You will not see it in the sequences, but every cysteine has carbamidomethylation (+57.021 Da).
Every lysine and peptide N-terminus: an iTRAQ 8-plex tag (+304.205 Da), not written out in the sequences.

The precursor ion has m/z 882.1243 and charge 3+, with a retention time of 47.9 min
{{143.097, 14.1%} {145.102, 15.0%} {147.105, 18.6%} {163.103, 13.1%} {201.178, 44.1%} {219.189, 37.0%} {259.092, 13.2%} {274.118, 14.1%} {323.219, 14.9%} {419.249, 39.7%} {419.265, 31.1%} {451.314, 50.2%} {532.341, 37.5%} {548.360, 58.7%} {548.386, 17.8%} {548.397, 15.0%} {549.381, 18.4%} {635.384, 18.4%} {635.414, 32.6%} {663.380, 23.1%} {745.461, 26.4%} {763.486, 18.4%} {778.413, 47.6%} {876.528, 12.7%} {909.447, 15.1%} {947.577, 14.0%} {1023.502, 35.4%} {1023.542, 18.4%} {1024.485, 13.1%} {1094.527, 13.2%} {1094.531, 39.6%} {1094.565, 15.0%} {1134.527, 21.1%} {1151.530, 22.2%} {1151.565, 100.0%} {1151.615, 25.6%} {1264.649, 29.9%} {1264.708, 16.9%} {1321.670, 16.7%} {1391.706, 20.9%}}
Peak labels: 451.31 is y1 +K | 635.41 is y3 +SP | 947.58 is y6 +AIQ | 419.25 is b1 +N | 532.34 is b2 +I | 663.38 is b3 +M | 778.41 is b4 +D | 909.45 is b5 +M | 1023.50 is b6 +N | 1094.53 is b7 +A | 1151.57 is b8 +G | 1264.65 is b9 +L | 1321.67 is b10 +G | 745.46 is y4-H2O | 1134.53 is b8-NH3 | 635.38 is a3
ID: NIMDMNAGLGSFAAAIQSPK - 99%
Calculated monoisotopic mass: 2643.3974 Da
Error: -17.5 ppm
Matched intensity: 50%
Cleavages seen: 13 of 19
Precursor neutral mass: 2643.351 Da
Order taken from the database: S11-A14, A15-Q17, S18-P19

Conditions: Organism: Arachis hypogaea. Experimental condition: run type: fraction series; material: shell; extract: high-pH reversed-phase peptide fraction; itraq channels: mixed treatment conditions. Digestion was done with trypsin. The instrument was TripleTOF 5600.